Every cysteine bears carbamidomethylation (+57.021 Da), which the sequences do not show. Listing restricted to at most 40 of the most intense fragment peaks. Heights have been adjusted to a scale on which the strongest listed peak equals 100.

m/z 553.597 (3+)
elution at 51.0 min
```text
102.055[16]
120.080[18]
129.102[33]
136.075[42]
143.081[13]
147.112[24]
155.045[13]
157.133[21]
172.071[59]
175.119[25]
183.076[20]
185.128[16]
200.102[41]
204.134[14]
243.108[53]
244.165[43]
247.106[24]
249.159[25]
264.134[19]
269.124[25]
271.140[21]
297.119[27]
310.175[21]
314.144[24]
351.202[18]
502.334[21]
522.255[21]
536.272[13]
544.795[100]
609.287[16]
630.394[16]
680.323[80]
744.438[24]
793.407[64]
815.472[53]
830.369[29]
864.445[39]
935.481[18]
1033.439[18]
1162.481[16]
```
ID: AQAIIEN[+0.9840]CVHPDYK
Confidence: 0.95
Modifications: deamidation on N7
Molecular formula: C72H111N19O24S
Bond coverage: 7 of 13
Residues whose order the peaks leave open: A1-Q2, N7-H10, P11-D12
Fragment matches: 102.06 Imm-E, 129.10 y1-18, 136.08 Imm-Y, 147.11 y1, 183.08 b2-17, 200.10 b2, 271.14 b3, 310.18 y2, 522.26 y4, 609.29 b11-17^2+, 1033.44 y8, 1162.48 y9

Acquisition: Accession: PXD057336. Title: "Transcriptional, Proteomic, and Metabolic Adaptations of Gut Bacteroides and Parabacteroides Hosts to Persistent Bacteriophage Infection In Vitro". The study asks how gut Bacteroides and Parabacteroides hosts adapt to persistent phage infection (crAss-like and other phages), allowing phage and host to coexist. Four phage-host pairs were serially co-cultured with phage, or without phage as controls, for 5 days in FAB medium, with 4 biological replicates each. Cell pellets and culture supernatants were collected at mid-log phase on day 5 for proteomics. Protease: trypsin. MS/MS on Orbitrap Exploris 480, fragmentation by HCD.